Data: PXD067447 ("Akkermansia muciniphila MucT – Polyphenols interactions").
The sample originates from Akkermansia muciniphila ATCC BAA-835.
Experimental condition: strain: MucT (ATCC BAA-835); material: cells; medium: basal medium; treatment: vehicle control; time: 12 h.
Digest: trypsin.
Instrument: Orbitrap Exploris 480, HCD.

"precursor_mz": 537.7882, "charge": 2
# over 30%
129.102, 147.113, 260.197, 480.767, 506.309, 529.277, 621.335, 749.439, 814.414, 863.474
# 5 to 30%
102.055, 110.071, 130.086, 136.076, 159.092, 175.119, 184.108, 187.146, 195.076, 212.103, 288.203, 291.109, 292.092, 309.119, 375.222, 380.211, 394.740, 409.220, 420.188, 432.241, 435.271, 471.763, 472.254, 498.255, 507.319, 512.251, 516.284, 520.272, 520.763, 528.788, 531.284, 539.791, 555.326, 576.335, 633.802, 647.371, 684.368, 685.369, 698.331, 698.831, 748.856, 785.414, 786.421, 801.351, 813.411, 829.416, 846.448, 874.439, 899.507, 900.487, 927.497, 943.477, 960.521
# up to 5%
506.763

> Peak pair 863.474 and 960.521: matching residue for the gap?
The observed gap, 97.047, agrees with the residue mass of proline (P), 97.053.

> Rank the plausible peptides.
NPNKDAFIR (almost certain, 99%)

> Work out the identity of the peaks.
ion	m/z
y_8²⁺	480.77
y_5	621.34
precursor-NH3²⁺	529.28
y_4	506.31
y_7	863.47
y_8-NH3²⁺	472.25
y_1	175.12
precursor-H2O²⁺	528.79
y_7²⁺	432.24
b_2	212.10
b_2-NH3	195.08
b_3-NH3	309.12
a_2	184.11
y_3	435.27
y_7-NH3	846.45
y_8	960.52
y_6²⁺	375.22
y_2	288.20
y_8-H2O²⁺	471.76

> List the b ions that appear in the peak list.
b2.

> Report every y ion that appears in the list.
y1, y2, y3, y4, y5, y6, y7 and y8.

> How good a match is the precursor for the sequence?
That is an error of +0.1 ppm, since the calculated m/z is 537.7882.